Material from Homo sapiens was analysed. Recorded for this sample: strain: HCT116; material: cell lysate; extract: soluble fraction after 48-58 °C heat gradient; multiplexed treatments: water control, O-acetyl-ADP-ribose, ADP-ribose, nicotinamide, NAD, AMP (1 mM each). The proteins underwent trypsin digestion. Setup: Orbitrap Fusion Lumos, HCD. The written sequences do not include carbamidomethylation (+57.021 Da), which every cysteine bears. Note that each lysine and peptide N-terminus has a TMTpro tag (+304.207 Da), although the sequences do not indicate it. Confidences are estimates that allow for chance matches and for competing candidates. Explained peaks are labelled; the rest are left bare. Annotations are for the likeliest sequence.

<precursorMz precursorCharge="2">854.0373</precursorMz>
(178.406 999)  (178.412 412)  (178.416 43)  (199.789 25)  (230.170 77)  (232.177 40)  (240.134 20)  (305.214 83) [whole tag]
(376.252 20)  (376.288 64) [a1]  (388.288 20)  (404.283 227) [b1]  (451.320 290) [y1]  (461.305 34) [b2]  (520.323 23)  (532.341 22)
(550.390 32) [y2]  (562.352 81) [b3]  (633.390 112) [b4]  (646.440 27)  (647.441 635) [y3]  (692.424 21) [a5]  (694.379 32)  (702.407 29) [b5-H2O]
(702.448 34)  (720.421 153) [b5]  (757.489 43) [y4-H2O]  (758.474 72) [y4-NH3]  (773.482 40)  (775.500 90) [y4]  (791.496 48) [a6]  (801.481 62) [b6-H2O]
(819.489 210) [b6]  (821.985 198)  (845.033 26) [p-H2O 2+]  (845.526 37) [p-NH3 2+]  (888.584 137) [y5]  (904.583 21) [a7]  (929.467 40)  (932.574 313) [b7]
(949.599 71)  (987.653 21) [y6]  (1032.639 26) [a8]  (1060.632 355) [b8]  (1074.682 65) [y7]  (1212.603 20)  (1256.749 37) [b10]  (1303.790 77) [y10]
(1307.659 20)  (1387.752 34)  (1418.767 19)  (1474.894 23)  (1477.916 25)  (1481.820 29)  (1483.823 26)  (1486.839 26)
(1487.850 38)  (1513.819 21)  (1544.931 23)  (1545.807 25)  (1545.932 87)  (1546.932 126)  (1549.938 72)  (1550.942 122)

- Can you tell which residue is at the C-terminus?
  Lysine, symbol K.

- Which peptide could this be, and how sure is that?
  VGTASVLQPVK, 0.99